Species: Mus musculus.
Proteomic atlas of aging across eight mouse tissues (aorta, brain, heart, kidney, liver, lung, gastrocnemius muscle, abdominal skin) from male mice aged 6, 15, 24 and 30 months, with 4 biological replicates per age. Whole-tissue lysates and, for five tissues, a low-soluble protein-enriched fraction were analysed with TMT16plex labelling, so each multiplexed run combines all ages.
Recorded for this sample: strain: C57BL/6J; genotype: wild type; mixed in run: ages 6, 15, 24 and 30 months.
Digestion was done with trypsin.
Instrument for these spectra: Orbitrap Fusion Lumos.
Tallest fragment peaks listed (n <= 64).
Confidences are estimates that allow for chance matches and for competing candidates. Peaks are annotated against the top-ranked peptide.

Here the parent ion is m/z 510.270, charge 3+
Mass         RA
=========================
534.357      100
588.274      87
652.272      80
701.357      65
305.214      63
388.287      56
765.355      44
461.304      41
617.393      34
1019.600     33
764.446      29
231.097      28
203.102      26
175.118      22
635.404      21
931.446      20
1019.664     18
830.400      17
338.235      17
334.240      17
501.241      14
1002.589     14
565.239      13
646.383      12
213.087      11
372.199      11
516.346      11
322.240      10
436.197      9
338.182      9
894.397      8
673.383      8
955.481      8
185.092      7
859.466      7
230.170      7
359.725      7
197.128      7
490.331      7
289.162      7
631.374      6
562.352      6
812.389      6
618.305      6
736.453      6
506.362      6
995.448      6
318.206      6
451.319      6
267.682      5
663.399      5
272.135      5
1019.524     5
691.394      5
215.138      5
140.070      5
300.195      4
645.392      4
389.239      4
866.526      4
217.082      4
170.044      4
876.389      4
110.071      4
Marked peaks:
175.12 → y1
289.16 → y2
436.20 → y3
565.24 → y4
652.27 → y5
765.36 → y6
894.40 → y7
995.45 → y8
534.36 → b2
267.68 → b2^2
635.40 → b3
318.21 → b3^2
764.45 → b4
272.14 → y2-NH3
372.20 → y3-CH4SO
501.24 → y4-CH4SO
588.27 → y5-CH4SO
701.36 → y6-CH4SO
830.40 → y7-CH4SO
876.39 → y7-H2O
931.45 → y8-CH4SO
516.35 → b2-H2O
617.39 → b3-H2O
506.36 → a2
736.45 → a4
645.39 → int(K(+304.21)TE-H2O)
663.40 → int(K(+304.21)TE)
305.21 → intact tag
Leading candidate: TK(+304.21)TEISEM(+15.99)NR (very high)
Modifications: a TMTpro tag on K2 and oxidation on M8
Molecular formula: C56[13C]7H110N16[15N]2O23S
Theoretical neutral mass: 1527.7887 Da
Intensity explained: 62%
Source protein: Keratin, type II cytoskeletal 8 (Krt8, P11679)
Residues: 309-318
Measured neutral mass: 1527.788 Da
Order not shown by the fragments: T1-K2